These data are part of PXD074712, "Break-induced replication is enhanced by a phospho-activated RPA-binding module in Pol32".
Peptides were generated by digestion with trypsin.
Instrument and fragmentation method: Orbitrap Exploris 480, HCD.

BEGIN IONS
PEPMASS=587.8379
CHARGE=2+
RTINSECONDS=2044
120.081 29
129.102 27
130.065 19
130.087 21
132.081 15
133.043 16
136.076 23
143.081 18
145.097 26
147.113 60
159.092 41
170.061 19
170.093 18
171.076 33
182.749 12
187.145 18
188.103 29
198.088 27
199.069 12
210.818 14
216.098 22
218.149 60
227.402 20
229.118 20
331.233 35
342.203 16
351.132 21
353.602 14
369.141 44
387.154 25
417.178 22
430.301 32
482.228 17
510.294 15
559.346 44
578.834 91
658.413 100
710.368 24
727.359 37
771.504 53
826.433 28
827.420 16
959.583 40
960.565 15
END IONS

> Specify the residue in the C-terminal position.
Lysine, written K.

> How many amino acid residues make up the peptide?
Length: 11 residues.

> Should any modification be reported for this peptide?
No, none to report.

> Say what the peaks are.
129.102 is y1-H2O; 130.087 is y1-NH3; 147.113 is y1; 188.103 is a2; 198.088 is b2-H2O; 199.069 is b2-NH3; 216.098 is b2; 218.149 is y2; 229.118 is int. VE; 331.233 is y3; 342.203 is int. LVE; 387.154 is b4-NH3; 430.301 is y4; 559.346 is y5; 578.834 is precursor-H2O^2; 658.413 is y6; 727.359 is b7-H2O; 771.504 is y7; 826.433 is b8-H2O; 827.420 is b8-NH3; 959.583 is y9

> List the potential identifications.
QSSTLVEVLAK
P(correct): 99%